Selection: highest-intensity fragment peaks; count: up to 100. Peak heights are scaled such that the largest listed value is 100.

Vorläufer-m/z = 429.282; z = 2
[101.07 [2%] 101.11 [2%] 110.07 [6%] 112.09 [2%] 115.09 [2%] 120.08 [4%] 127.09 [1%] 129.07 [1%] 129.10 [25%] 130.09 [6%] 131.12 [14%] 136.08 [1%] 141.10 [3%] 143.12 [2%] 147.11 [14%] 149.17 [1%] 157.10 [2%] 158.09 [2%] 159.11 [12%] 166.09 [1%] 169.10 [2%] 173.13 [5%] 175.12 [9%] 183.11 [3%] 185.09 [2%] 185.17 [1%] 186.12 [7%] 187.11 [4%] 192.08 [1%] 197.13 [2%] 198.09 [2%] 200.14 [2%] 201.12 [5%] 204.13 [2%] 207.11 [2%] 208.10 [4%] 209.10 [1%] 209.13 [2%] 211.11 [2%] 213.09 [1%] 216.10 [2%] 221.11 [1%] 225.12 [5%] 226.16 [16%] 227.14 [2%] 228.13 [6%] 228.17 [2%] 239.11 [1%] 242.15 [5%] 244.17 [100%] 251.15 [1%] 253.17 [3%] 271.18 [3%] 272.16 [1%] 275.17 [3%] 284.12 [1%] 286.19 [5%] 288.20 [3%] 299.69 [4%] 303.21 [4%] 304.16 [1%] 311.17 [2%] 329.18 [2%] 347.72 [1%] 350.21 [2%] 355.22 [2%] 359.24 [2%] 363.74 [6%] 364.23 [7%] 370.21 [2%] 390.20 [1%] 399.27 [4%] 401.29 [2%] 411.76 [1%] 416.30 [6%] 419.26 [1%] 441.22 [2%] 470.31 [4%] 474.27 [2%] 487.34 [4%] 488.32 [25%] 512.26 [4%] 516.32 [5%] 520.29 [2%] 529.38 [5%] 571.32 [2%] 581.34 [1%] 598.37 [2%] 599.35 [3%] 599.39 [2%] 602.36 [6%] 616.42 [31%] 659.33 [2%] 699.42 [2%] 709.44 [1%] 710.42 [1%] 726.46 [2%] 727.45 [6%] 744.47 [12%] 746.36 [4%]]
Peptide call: IQSILRK - 90%; or LQSIIRK - 5%
Molecular formula: C38H72N12O10; Bond coverage: 6 of 6; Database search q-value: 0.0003; Measured neutral mass: 856.549 Da; Residues the ladder does not order: none
Fragment ions under the best match: 616.42 -> y5 | 129.10 -> y1-H2O | 147.11 -> y1 | 744.47 -> y6 | 364.23 -> y6-NH3^2 | 727.45 -> y6-NH3 | 416.30 -> y3 | 363.74 -> y6-H2O^2 | 130.09 -> y1-NH3 | 286.19 -> y2-NH3 | 225.12 -> b2-NH3 | 529.38 -> y4 | 242.15 -> b2 | 399.27 -> y3-NH3 | 303.21 -> y2 | 470.31 -> int SILR | 599.39 -> y5-NH3 | 311.17 -> b3-H2O | 726.46 -> y6-H2O | 329.18 -> b3 | 101.11 -> immonium K | 101.07 -> immonium Q | 112.09 -> immonium R-NH3 | 347.72 -> b6-NH3^2
Probable co-eluting peptide: ISFAHER/2 at m/z 430.23, with 175.12 -> y1 | 201.12 -> b2 | 304.16 -> y2 | 441.22 -> y3 | 512.26 -> y4 | 659.33 -> y5 | 746.36 -> y6

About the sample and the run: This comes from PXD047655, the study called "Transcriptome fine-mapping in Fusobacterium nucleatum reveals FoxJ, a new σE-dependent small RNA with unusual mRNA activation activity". The sample is from Fusobacterium nucleatum subsp. nucleatum ATCC 23726. Conditions of this sample: strain: ATCC 23726; material: cells; genome: NZ_CP028109.1. The digesting enzyme was trypsin. Spectra were recorded on Orbitrap Fusion using HCD fragmentation.